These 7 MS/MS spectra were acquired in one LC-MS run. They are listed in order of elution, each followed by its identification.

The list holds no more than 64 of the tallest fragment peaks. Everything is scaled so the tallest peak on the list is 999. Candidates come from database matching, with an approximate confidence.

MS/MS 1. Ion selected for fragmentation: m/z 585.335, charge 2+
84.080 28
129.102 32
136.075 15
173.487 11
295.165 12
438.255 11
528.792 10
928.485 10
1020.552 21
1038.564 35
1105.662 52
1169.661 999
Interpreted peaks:
295.165	y2 +YI
928.485	y7
438.255	b7++
1038.564	b8 +Y
1020.552	b8-H2O
1169.661	prec
84.080	immonium K-NH3
136.075	immonium Y
Ranking:
- KLM(ox)EKTKYI, probability 0.90
Modified residues: oxidation on M3; Protein's organism: Homo sapiens

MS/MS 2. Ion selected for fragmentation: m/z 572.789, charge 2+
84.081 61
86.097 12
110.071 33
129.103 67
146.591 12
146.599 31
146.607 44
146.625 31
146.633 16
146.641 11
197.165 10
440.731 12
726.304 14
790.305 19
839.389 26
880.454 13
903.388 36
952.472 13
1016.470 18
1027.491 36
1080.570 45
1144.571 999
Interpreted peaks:
790.305	y7
903.388	y8 +I
1016.470	y9 +L
880.454	b8
440.731	b8++
1027.491	b9 +M(ox)
726.304	y7-CH4SO
839.389	y8-CH4SO
952.472	y9-CH4SO
1144.571	prec
84.081	immonium K-NH3
86.097	immonium L/I
110.071	immonium H
Ranking:
- KLIDEGSHM(ox)V, probability 0.90
Modified residues: oxidation on M9; Protein's organism: Homo sapiens

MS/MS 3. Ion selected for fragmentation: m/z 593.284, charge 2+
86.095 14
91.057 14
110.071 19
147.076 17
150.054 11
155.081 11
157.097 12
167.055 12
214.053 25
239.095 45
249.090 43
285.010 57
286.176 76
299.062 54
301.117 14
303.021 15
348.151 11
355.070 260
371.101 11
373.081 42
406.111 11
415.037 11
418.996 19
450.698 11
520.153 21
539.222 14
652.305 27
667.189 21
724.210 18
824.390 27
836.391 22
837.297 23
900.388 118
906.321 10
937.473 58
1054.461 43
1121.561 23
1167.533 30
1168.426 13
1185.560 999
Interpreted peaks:
286.176	y3 +PGL
824.390	y8
937.473	y9 +I
249.090	b2 +TM(ox)
900.388	b8
450.698	b8++
1054.461	b10 +PG
836.391	b8-CH4SO
1185.560	prec
86.095	immonium L/I
110.071	immonium H
Ranking:
- TM(ox)IGTHENPGL, probability 0.90
Modified residues: oxidation on M2; Protein's organism: Homo sapiens

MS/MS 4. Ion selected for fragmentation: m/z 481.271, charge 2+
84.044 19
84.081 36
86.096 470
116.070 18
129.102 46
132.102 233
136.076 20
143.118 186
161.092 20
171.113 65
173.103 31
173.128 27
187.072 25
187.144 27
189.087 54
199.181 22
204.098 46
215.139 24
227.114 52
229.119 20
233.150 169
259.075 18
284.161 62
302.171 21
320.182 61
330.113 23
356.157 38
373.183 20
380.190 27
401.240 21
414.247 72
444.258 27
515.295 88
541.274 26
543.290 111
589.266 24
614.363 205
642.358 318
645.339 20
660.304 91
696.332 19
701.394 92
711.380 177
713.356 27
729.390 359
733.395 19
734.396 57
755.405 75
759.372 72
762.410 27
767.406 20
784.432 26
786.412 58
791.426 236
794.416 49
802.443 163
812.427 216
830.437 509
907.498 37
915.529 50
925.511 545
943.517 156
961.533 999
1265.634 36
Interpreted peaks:
132.102	y1 +L
233.150	y2 +T
320.182	y3 +S
791.426	y7
171.113	b2 +GL
414.247	b4 +SR
543.290	b5 +E
642.358	b6 +V
729.390	b7 +S
830.437	b8 +T
215.139	y2-H2O
302.171	y3-H2O
401.240	y4-H2O
711.380	b7-H2O
812.427	b8-H2O
143.118	a2
515.295	a5
614.363	a6
701.394	a7
802.443	a8
961.533	prec
161.092	internal ST-CO
189.087	internal ST
229.119	internal EV
373.183	internal SRE
84.044	immonium E-H2O
86.096	immonium L/I
Ranking:
- GLSREVSTL, probability 0.99
Modified residues: none; Protein's organism: Homo sapiens

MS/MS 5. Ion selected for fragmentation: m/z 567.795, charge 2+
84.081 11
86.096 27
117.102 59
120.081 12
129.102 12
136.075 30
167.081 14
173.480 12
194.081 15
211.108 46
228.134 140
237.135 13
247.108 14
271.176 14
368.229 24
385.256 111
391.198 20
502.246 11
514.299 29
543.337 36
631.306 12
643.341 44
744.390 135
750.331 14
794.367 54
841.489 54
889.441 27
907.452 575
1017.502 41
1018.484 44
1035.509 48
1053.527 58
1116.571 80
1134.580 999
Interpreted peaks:
385.256	y3 +PRI
514.299	y4 +E
643.341	y5 +E
744.390	y6 +T
907.452	y7 +Y
1035.509	y8 +Q
228.134	b2 +VQ
391.198	b3 +Y
750.331	b6 +TEE
502.246	b8++ +PR
271.176	y2-NH3
368.229	y3-NH3
889.441	y7-H2O
1017.502	y8-H2O
1018.484	y8-NH3
211.108	b2-NH3
1134.580	prec
86.096	immonium L/I
136.075	immonium Y
Ranking:
- VQYTEEPRI, probability 0.99
Modified residues: none; Protein's organism: Homo sapiens

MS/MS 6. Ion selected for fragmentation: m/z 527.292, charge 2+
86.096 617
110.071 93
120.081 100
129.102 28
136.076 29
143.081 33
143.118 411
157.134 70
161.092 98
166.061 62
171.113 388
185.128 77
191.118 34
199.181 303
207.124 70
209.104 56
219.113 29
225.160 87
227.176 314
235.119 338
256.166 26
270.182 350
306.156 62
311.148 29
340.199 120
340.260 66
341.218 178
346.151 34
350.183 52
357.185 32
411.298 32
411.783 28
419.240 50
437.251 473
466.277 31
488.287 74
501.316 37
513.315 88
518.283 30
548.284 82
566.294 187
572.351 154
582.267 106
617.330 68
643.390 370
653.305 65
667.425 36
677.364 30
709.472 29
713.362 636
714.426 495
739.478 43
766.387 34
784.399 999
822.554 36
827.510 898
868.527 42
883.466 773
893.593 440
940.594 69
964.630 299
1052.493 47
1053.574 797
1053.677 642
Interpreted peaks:
340.199	y3 +HAL
437.251	y4 +P
566.294	y5 +E
713.362	y6 +F
357.185	y6++
784.399	y7 +A
883.466	y8 +V
171.113	b2 +GL
270.182	b3 +V
341.218	b4 +A
488.287	b5 +F
617.330	b6 +E
185.128	y2-H2O
419.240	y4-H2O
548.284	y5-H2O
766.387	y7-H2O
143.118	a2
518.283	prec-H2O++
1053.574	prec
191.118	internal AF-CO
207.124	internal PH-CO
209.104	internal HA
219.113	internal AF
235.119	internal PH
306.156	internal PHA
86.096	immonium L/I
110.071	immonium H
120.081	immonium F
Ranking:
- GLVAFEPHAL, probability 0.99
Modified residues: none; Protein's organism: Homo sapiens
Probably co-isolated: LLLAAARLAAA [z=2] - y2 161.092, b2 227.176, b3 340.260, b4 411.298, y5 501.316, y6 572.351, y7 643.390, b7 709.472, y8 714.426, b8 822.554, y9 827.510, b9 893.593, y10 940.594, b10 964.630

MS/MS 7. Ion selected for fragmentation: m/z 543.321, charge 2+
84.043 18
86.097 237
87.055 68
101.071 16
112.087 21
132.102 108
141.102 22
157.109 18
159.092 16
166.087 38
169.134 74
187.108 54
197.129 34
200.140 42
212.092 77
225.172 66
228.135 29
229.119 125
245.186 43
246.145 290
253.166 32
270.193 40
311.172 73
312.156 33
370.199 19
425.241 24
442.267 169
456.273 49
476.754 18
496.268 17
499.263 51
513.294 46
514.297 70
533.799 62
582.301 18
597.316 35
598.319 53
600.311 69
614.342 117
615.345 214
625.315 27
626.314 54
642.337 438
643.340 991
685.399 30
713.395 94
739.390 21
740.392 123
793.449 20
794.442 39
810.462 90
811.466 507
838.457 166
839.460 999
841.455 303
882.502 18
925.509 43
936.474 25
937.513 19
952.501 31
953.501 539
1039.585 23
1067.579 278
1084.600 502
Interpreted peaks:
132.102	y1 +L
245.186	y2 +L
270.193	b2 +RL
499.263	b4 +ND
600.311	b5 +T
713.395	b6 +I
841.455	b7 +Q
253.166	b2-NH3
582.301	b5-H2O
937.513	b8-NH3
685.399	a6
84.043	immonium Q-NH3
86.097	immonium L/I
87.055	immonium N
101.071	immonium Q
112.087	immonium R-NH3
Ranking:
- RLNDTIQLL, probability 0.90
Modified residues: none; Protein's organism: Homo sapiens
Probably co-isolated: RLWGEPVNL [z=2] - y2 246.145, y4 442.267, b3 456.273, b4 513.294, b5 642.337, b6 739.390, b7 838.457, b8 952.501

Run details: The biological source of the sample is Homo sapiens. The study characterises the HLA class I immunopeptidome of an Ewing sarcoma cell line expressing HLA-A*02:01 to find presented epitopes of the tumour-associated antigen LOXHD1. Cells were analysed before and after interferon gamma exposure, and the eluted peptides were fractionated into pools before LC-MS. The sample: run type: fraction series; strain: SK-N-MC expressing HLA-A*02:01; material: cells; health: Ewing sarcoma; treatment: untreated; extract: HLA class I peptides (bb7.2 immunoprecipitation); fraction: 6. Proteolytic digestion was not part of the sample preparation. MS instrument: Orbitrap Fusion.